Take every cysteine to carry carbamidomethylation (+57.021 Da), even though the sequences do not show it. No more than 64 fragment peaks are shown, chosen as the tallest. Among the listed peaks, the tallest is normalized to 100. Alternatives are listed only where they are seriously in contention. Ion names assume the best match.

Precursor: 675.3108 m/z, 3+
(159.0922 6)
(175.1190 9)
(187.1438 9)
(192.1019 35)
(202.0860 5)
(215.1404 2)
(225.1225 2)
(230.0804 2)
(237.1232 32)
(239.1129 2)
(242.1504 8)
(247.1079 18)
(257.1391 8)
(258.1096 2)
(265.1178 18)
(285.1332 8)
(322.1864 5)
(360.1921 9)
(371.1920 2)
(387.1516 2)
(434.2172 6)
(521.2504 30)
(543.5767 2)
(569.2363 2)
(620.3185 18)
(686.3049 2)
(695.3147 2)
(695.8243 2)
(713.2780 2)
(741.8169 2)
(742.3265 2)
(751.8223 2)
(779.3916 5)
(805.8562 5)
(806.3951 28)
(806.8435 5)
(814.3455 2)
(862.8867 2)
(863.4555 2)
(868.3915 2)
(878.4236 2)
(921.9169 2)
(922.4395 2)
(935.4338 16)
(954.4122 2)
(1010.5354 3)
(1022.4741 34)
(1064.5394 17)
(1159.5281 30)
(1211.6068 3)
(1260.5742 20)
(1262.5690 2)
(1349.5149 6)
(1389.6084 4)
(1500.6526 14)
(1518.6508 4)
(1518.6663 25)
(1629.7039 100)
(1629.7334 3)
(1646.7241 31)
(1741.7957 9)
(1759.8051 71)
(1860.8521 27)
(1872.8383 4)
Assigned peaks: 175.1190 [y1], 434.2172 [y3], 521.2504 [y4], 620.3185 [y5], 806.3951 [y6], 935.4338 [y7], 1022.4741 [y8], 1159.5281 [y9], 1260.5742 [y10], 1389.6084 [y11], 695.3147 [y11++], 1518.6663 [y12], 1646.7241 [y13], 1759.8051 [y14], 1860.8521 [y15], 265.1178 [b2], 686.3049 [y11-H2O++], 1500.6526 [y12-H2O], 1629.7039 [y13-NH3], 1741.7957 [y14-H2O], 921.9169 [y15-H2O++], 247.1079 [b2-H2O], 360.1921 [b3-H2O], 237.1232 [a2], 187.1438 [TI-CO internal], 215.1404 [TI internal], 239.1129 [TH internal], 242.1504 [IQ internal], 258.1096 [QE internal], 371.1920 [IQE internal], 387.1516 [QEE internal], 159.0922 [immonium W]
Candidate: YTIQEETHSEWVSCVR [high, 99%]
Mods: only the fixed ones
Calculated mass: 2022.9105 Da
Intensity explained: 80%
Bonds covered: 14 of 15
Protein match: Small ribosomal subunit protein RACK1 (NEMVEDRAFT_v1g167953, A7S9A5)
Measured neutral mass: 2022.911 Da
Residues whose order the peaks leave open: C14-V15

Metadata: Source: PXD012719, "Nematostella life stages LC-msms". The sample was taken from Nematostella vectensis. The proteins were cleaved with trypsin. Source instrument: Q Exactive. These are deconvoluted peaks, so an ion of higher charge, the precursor included, can appear at its 1+ m/z.